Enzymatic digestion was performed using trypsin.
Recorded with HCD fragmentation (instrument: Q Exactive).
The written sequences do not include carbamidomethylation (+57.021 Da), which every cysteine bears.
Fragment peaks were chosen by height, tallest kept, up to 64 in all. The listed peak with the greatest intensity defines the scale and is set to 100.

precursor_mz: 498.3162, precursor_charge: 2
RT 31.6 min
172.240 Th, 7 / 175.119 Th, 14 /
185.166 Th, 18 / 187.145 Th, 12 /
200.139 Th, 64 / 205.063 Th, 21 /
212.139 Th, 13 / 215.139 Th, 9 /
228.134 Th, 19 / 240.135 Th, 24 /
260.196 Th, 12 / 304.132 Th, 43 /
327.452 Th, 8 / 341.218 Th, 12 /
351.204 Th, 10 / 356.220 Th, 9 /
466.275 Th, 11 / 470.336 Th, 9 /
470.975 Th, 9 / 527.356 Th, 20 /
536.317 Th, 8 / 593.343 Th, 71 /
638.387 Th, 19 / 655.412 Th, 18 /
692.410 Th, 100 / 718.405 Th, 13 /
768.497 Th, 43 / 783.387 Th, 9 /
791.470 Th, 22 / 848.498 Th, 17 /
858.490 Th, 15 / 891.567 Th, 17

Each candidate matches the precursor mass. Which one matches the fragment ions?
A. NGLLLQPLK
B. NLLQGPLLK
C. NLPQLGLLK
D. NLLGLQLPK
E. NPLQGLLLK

B, which is NLLQGPLLK. The b and y ions that match come to 1 for A, 7 for B, 3 for C, 4 for D and 1 for E.

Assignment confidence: 99%
Peak annotations: 200.139 -> a2+, 768.497 -> y7+, 527.356 -> y5+, 638.387 -> y6-NH3+, 228.134 -> b2+, 655.412 -> y6+, 341.218 -> b3+, 260.196 -> y2+, 470.336 -> y4+